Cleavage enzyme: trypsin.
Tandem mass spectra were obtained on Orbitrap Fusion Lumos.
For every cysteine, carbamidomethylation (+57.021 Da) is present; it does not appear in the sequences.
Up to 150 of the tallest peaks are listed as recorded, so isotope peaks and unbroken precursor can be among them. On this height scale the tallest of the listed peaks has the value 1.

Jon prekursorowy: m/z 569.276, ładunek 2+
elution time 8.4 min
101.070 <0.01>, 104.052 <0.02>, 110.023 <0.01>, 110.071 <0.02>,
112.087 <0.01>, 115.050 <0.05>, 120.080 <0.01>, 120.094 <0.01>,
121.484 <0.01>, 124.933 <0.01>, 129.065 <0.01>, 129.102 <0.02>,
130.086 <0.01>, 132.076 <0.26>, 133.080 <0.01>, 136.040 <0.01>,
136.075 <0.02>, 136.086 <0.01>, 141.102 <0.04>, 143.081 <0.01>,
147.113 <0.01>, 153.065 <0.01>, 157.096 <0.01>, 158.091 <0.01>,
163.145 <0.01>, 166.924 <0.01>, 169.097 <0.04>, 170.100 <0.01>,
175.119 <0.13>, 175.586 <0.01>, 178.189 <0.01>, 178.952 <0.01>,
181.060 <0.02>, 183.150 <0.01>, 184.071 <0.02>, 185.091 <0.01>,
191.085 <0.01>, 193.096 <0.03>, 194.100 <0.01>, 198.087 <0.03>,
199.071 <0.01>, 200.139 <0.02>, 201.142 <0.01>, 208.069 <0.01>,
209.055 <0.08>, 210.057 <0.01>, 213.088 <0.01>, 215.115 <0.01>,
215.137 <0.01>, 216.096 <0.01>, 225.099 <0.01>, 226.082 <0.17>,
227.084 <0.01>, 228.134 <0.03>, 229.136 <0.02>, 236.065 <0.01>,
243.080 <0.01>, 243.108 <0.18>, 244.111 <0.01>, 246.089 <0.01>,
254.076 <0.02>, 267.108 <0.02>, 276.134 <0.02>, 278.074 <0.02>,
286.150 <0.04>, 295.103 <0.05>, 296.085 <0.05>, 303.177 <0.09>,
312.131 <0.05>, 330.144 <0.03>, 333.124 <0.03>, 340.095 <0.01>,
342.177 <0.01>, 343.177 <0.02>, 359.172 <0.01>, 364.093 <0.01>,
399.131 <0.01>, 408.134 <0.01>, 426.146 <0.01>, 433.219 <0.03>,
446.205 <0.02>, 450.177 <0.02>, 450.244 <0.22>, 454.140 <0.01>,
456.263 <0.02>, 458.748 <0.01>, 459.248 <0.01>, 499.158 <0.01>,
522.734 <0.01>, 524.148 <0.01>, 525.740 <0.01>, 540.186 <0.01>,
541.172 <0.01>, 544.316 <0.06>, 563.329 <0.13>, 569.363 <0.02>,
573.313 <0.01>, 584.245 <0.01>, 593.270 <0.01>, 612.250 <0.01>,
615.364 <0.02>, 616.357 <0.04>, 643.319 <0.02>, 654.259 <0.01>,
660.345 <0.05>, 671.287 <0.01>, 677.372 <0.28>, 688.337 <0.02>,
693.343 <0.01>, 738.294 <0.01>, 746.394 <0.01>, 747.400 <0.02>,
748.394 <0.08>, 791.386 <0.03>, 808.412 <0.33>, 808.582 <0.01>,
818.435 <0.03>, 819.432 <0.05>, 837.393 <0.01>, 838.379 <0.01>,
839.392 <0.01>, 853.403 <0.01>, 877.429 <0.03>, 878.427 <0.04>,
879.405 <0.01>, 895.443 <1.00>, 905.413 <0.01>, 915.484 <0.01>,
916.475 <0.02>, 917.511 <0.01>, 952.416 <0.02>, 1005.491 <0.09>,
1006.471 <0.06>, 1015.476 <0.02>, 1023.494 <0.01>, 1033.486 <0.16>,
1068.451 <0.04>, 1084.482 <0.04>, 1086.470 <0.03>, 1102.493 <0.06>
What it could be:
  NQSMNLFQR, 0.99
PTMs: none
Formula: C47H76N16O15S
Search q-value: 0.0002
Neutral mass: 1136.537 Da
Order not fixed by the main ion series: none
Annotated peaks: 101.070 is Imm-Q, 104.052 is Imm-M, 112.087 is Imm-R-NH3, 120.080 is Imm-F, 158.091 is y1-NH3, 175.119 is y1, 198.087 is internal-QS-H2O, 200.139 is internal-NL-CO, 201.142 is internal-NL-CO 13C, 215.115 is a2, 216.096 is internal-QS, 225.099 is b2-H2O, 226.082 is b2-NH3, 227.084 is b2-NH3 13C, 228.134 is internal-NL, 243.108 is b2, 244.111 is b2 13C, 246.089 is internal-MN, 276.134 is internal-FQ, 286.150 is y2-NH3, 303.177 is y2, 312.131 is b3-H2O, 330.144 is b3, 333.124 is internal-SMN, 359.172 is internal-MNL, 433.219 is y3-NH3, 446.205 is internal-SMNL, 450.244 is y3, 563.329 is y4, 660.345 is y5-NH3, 677.372 is y5, 791.386 is y6-NH3, 808.412 is y6, 877.429 is y7-H2O, 895.443 is y7, 1005.491 is y8-H2O, 1006.471 is y8-NH3, 1023.494 is y8